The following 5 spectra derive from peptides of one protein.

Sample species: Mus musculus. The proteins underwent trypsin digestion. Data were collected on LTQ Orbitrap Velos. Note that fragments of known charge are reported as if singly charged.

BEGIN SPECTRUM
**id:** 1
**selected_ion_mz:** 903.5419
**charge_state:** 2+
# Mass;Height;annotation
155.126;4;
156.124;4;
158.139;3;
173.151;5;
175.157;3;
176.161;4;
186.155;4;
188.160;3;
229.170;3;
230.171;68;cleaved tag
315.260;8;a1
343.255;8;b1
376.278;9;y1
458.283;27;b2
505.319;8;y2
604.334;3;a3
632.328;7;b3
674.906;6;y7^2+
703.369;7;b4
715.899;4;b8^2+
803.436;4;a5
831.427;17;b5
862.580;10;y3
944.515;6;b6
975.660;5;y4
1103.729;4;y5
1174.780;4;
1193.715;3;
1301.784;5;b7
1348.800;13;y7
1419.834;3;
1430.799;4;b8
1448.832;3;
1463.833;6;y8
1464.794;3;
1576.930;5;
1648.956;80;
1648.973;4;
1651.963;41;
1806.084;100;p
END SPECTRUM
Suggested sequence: [TMT6plex]-LDC[Propionamide]AQLK[TMT6plex]EK[TMT6plex] [99%]

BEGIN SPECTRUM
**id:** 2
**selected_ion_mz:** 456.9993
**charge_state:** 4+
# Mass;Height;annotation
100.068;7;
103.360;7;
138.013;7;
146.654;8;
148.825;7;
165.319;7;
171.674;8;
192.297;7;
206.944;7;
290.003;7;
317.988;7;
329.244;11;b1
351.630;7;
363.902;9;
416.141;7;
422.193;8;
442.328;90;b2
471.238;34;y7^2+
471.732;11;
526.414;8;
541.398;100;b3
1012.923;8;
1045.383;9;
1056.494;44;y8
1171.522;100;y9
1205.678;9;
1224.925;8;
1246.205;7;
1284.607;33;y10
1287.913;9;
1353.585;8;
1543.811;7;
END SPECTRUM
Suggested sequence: [TMT6plex]-VLVLDDTNHERER [99%]

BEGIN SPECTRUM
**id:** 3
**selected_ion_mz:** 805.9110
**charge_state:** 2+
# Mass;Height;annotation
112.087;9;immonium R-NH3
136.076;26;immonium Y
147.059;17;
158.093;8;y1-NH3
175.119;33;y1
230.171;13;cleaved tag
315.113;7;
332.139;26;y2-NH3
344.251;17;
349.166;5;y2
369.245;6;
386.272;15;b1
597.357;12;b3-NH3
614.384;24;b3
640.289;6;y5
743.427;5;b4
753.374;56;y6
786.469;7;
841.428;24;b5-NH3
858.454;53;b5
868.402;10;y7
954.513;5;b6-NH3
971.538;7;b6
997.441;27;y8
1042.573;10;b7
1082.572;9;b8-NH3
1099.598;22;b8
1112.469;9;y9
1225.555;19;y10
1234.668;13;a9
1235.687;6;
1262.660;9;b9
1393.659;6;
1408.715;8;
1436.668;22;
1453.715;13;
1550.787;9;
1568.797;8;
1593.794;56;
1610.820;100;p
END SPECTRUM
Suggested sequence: [TMT6plex]-RLDEDLAGYC[Propionamide]R [99%]

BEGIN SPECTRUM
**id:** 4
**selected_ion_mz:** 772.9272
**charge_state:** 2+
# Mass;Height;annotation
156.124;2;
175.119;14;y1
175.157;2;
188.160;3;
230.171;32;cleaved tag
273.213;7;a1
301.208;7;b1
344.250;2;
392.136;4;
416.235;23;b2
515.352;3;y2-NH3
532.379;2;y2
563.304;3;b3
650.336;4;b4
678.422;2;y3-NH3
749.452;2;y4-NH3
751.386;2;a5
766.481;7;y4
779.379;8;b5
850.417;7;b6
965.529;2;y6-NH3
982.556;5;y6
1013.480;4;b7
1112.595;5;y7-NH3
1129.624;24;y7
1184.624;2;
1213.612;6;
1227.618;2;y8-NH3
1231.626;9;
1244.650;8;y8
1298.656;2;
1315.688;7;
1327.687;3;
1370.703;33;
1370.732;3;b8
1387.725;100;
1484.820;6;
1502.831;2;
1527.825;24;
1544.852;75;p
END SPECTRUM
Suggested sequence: [TMT6plex]-ADFSEAYK[TMT6plex]R [99%]

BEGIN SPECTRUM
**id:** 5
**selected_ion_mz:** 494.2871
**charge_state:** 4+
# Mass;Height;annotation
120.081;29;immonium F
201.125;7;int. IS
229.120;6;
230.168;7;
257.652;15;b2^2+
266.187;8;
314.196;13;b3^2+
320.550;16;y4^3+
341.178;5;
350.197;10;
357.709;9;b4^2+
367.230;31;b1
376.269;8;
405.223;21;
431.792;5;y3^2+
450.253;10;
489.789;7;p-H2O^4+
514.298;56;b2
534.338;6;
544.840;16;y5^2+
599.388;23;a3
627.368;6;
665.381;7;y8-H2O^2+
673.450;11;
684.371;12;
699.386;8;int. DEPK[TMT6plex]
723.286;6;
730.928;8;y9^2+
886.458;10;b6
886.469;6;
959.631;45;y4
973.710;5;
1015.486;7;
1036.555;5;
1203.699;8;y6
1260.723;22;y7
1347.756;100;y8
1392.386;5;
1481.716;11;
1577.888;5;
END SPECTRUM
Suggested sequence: [TMT6plex]-HFISGDEPK[TMT6plex]EK[TMT6plex] [99%]

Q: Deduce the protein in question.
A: 2',3'-cyclic-nucleotide 3'-phosphodiesterase (Cnp, P16330).

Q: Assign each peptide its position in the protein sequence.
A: ADFSEAYKR (94-102), RLDEDLAGYCR (102-112), VLVLDDTNHERER (117-129), LDCAQLKEK (155-163), HFISGDEPKEK (224-234).

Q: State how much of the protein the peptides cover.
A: 52 of 420 residues (12%).